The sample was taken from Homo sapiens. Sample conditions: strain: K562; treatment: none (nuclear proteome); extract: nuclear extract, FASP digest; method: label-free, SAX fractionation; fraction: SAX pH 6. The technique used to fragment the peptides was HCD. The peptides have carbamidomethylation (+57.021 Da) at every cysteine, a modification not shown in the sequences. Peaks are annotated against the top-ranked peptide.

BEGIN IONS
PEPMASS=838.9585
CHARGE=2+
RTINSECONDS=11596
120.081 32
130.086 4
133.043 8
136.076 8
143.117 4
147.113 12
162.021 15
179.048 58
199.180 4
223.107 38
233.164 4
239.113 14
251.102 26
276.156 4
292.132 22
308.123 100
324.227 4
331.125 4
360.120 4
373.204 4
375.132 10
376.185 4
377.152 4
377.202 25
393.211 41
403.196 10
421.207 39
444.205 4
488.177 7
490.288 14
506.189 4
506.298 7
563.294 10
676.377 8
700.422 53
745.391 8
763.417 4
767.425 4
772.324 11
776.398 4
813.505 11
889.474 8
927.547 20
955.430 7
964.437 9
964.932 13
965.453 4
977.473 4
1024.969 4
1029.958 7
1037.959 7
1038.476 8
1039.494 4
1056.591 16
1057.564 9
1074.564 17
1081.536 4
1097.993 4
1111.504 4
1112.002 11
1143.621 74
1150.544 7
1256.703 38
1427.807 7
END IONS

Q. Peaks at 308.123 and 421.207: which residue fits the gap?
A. With a residue mass of 113.084, leucine or isoleucine (L/I) matches the gap of 113.084.

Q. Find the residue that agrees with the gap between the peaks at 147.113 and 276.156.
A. The peaks are 129.043 apart, matching glutamate (E) with residue mass 129.043.

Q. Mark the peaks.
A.
| m/z | ion |
|---|---|
| 147.113 | y1 +K |
| 276.156 | y2 +E |
| 377.202 | y3 +T |
| 490.288 | y4 +L |
| 700.422 | y6 +PL |
| 813.505 | y7 +L |
| 927.547 | y8 +N |
| 1056.591 | y9 +E |
| 1143.621 | y10 +S |
| 1256.703 | y11 +I |
| 251.102 | b2 +SY |
| 308.123 | b3 +G |
| 421.207 | b4 +L |
| 130.086 | y1-NH3 |
| 403.196 | b4-H2O |
| 223.107 | a2 |
| 393.211 | a4 |
| 324.227 | int. LPL |
| 331.125 | int. SEN |
| 444.205 | int. ISEN |
| 136.076 | Imm-Y |

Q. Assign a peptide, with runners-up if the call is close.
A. SYGLISENLPLLTEK
Estimated confidence: 99%

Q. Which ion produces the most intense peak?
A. Peak m/z 308.123 -> b3: the first 3 residues (SYG), charge 1+.

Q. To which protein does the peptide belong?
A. Small subunit processome component 20 homolog (UTP20, O75691), residues 2026 to 2040.

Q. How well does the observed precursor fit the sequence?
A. The calculated m/z equals 838.9589; accordingly, the error equals -0.5 ppm.